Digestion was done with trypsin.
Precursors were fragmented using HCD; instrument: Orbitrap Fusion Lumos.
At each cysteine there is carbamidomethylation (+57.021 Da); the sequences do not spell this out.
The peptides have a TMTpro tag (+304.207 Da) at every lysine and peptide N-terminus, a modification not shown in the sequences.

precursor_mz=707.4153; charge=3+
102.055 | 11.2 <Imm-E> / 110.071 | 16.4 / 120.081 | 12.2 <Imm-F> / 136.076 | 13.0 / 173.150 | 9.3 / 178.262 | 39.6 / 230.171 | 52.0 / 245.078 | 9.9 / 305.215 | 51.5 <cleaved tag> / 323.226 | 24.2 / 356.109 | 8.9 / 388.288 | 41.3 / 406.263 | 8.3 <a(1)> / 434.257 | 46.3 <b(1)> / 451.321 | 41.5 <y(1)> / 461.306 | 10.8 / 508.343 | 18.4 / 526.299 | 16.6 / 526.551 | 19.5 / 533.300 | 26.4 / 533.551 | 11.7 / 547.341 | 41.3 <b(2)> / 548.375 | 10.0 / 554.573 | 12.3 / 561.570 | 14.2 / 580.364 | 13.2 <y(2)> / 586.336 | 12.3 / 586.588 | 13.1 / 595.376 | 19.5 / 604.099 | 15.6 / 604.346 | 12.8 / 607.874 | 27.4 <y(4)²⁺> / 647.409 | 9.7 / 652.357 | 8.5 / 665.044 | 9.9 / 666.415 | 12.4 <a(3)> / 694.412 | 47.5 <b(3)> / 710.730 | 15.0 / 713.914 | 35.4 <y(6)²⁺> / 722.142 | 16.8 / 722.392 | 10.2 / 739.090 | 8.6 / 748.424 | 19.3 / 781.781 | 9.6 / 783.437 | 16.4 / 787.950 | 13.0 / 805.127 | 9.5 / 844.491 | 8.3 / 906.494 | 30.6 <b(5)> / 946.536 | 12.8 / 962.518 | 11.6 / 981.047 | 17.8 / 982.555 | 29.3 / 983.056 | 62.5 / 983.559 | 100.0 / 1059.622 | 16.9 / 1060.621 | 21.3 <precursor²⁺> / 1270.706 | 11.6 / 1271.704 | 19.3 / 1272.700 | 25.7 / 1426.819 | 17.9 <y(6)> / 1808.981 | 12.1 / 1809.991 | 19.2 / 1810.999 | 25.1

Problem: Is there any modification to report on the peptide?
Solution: Yes. Modification(s): oxidation on W6.

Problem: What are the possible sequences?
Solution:
- ELFPDW[Oxidation]KEK (strong)

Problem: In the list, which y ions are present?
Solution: y1, y2, y4 and y6.

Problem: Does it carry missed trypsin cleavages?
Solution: 1 in total, after K7.

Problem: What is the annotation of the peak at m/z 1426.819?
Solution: The peak at m/z 1426.819 comes from y(6), that is, the last 6 residues (PDWKEK), charge 1+.

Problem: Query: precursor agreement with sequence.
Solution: Error in ppm: +5.0 (calculated m/z 707.4118).